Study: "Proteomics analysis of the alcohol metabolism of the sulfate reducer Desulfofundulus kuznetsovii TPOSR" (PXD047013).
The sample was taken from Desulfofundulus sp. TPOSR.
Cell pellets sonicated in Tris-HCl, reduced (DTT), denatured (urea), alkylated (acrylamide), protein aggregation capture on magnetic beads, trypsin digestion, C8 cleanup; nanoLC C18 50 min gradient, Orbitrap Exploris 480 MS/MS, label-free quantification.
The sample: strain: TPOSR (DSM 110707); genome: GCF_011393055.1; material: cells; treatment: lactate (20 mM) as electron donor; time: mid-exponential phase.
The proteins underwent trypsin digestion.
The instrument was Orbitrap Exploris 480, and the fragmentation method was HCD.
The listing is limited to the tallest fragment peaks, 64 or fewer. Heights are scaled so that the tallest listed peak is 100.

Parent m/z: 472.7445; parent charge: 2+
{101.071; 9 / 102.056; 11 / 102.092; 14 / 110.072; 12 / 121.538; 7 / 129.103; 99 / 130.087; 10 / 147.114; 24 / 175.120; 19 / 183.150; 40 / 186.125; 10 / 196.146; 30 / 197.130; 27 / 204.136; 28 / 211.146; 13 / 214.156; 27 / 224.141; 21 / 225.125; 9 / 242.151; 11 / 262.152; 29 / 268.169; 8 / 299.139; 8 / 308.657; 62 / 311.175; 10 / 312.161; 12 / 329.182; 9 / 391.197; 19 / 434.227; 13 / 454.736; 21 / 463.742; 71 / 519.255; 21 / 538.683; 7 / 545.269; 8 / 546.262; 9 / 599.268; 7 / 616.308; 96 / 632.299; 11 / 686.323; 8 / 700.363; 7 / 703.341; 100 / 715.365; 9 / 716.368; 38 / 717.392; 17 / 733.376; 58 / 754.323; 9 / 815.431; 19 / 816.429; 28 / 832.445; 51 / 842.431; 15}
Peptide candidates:
* QLSPQESR [0.99]
Mods: none
Chemical formula: C38H65N13O15
Precursor mass error: +2.3 ppm
Matched intensity: 47%
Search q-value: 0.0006
Protein: histidine kinase (SAMN02745219_00278, A0A1M6B299)
Location: 128-135
Measured neutral mass: 943.474 Da
Matched peaks:
703.34: y6
616.31: y5
463.74: precursor-H2O²⁺
308.66: y5²⁺
262.15: y2
816.43: y7
214.16: a2
519.26: y4
224.14: b2-H2O
175.12: y1
391.20: y3
312.16: b3-NH3
102.06: E immonium
242.15: b2
311.18: b3-H2O
329.18: b3
225.13: b2-NH3
101.07: a1